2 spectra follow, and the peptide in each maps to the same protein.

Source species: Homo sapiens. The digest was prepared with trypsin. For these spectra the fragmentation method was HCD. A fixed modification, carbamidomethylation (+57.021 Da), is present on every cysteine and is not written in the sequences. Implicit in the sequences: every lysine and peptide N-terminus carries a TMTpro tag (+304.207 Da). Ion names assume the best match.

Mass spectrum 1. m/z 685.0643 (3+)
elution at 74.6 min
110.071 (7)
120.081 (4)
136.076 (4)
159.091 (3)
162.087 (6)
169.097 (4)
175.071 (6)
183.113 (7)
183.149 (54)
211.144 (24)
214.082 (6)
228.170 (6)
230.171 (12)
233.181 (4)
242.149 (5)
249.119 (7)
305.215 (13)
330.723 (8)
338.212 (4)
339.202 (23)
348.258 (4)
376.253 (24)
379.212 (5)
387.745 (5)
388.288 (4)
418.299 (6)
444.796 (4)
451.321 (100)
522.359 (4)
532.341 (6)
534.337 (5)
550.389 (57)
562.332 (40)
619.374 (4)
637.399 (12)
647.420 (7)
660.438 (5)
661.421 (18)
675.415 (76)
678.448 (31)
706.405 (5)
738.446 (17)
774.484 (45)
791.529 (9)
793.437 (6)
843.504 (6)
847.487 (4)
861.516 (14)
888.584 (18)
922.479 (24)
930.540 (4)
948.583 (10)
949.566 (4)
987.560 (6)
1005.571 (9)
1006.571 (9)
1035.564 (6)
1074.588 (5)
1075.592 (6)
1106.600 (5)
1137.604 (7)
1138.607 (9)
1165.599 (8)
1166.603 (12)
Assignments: imm W 159.091, int(SS) 175.071, int(PL-CO) 183.149, int(PL) 211.144, int(LQ) 242.149, tag ion 305.215, int(PLQ) 339.202, a1+ 348.258, b1+ 376.253, y5++ 444.796, y1+ 451.321, a2+ 534.337, y2+ 550.389, b2+ 562.332, a3+ 647.420, y3-H2O+ 660.438, y3-NH3+ 661.421, b3+ 675.415, y3+ 678.448, b4+ 774.484, y4+ 791.529, b5-H2O+ 843.504, b5+ 861.516, y5+ 888.584, b6-H2O+ 930.540, b7-H2O+ 987.560, b7+ 1005.571, b7+ M+1 1006.571, a8+ 1137.604, a8+ M+1 1138.607, b8+ 1165.599, b8+ M+1 1166.603
First choice: AWLVSSGCPLQVK, firm

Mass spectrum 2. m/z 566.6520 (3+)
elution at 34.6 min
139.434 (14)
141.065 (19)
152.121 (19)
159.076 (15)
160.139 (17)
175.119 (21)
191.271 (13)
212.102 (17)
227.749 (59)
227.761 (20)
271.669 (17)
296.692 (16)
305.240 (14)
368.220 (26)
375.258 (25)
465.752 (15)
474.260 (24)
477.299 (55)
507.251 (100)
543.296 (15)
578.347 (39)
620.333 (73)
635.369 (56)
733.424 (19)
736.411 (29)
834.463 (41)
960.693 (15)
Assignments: int(TG-H2O) 141.065, int(TG) 159.076, y1+ 175.119, b2+ 477.299, y5+ 507.251, b3+ 578.347, y6+ 620.333, b4+ 635.369, y7+ 733.424, b5+ 736.411, y8+ 834.463
First choice: ATTGTQTLLSSGTR, firm

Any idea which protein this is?
SURP and G-patch domain-containing protein 2 (SUGP2, Q8IX01).

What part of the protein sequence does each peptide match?
AWLVSSGCPLQVK (533-545), ATTGTQTLLSSGTR (696-709).

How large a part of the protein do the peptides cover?
Together they cover 27 out of 1082 residues (2%).